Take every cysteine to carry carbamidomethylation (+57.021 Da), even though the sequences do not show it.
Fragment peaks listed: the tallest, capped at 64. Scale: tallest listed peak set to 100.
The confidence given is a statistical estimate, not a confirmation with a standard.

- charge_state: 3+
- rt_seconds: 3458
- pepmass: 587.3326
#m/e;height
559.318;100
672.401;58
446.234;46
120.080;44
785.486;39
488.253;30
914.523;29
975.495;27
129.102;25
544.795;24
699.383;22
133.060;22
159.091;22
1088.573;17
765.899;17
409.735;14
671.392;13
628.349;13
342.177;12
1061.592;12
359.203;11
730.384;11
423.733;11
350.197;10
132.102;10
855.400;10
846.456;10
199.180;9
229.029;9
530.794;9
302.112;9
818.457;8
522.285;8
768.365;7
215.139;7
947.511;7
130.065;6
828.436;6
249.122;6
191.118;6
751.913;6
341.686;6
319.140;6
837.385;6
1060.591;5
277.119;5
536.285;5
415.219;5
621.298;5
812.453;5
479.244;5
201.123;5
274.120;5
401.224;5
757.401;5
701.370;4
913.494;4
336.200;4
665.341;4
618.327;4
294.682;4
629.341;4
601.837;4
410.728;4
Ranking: {"KRASGQAFELILSPRS": "99%"}
Modified residues: none
Monoisotopic mass: 1758.9741 Da
Share of listed intensity explained: 67%
Precursor neutral mass: 1758.976 Da
Order not fixed by the main ion series: K1-Q6, P14-S16
Marked peaks: 359.203 y3+; 446.234 y4+; 559.318 y5+; 672.401 y6+; 785.486 y7+; 914.523 y8+; 1061.592 y9+; 628.349 b6+; 699.383 b7+; 350.197 b7++; 846.456 b8+; 423.733 b8++; 975.495 b9+; 488.253 b9++; 1088.573 b10+; 544.795 b10++; 342.177 y3-NH3+; 341.686 b7-NH3++; 828.436 b8-H2O+; 415.219 b8-NH3++; 479.244 b9-H2O++; 536.285 b10-NH3++; 671.392 a7+; 818.457 a8+; 1060.591 a10+; 201.123 internal LS; 249.122 internal FE-CO; 277.119 internal FE; 120.080 imm F

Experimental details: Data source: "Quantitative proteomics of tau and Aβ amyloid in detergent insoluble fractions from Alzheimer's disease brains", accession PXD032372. This sample is of Homo sapiens origin. Sarkosyl-insoluble pellets from frontal cortex of Alzheimer's disease brains were analysed by quantitative proteomics to measure amyloid-beta and tau peptides and their modifications. All runs are from AD brains; there is no control group. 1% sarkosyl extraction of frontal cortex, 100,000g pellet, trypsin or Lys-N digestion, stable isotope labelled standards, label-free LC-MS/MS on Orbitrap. Experimental condition: material: frontal cortex; clinical group: Alzheimer's disease. Peptides were generated by digestion with Lys-N. How were the spectra acquired? On Orbitrap Eclipse, using HCD.